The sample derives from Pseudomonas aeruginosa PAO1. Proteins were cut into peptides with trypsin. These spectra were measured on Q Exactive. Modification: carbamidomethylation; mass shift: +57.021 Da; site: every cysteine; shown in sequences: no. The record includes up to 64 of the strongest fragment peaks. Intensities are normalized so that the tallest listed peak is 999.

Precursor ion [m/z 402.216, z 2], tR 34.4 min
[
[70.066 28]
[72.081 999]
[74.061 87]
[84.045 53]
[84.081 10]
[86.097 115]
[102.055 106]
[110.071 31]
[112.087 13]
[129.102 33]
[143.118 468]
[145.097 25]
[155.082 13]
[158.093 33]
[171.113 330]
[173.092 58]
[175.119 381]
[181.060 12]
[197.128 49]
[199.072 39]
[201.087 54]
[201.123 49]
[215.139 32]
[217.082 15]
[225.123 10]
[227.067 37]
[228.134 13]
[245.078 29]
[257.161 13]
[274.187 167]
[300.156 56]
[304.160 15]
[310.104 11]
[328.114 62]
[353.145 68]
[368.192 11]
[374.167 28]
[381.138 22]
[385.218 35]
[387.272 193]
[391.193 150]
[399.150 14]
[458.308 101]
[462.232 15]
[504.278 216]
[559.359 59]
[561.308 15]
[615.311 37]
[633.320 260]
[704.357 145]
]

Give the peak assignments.
imm. V	72.081
imm. E-H2O	84.045
imm. L/I	86.097
imm. E	102.055
imm. R-NH3	112.087
a2	143.118
y1-NH3	158.093
b2	171.113
internal-AE-CO	173.092
y1	175.119
internal-SE-H2O	199.072
internal-AE	201.087
internal-LS	201.123
internal-SE	217.082
b3	300.156
y2	304.160
y3-NH3	374.167
y3	391.193
y4	504.278
y5-H2O	615.311
y5	633.320
y6	704.357

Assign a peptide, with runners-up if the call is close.
VAELSER, probability 99%

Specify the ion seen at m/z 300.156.
Ion: b3. m/z: 300.156. Corresponds to the first 3 residues (VAE), charge 1+.

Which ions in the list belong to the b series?
b2 and b3.

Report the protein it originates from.
Pyoverdine biosynthesis protein PvdE (pvdE, Q9I183), residues 307 to 313.

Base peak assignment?
The identity of the m/z 72.081 peak is imm. V: the immonium ion of valine.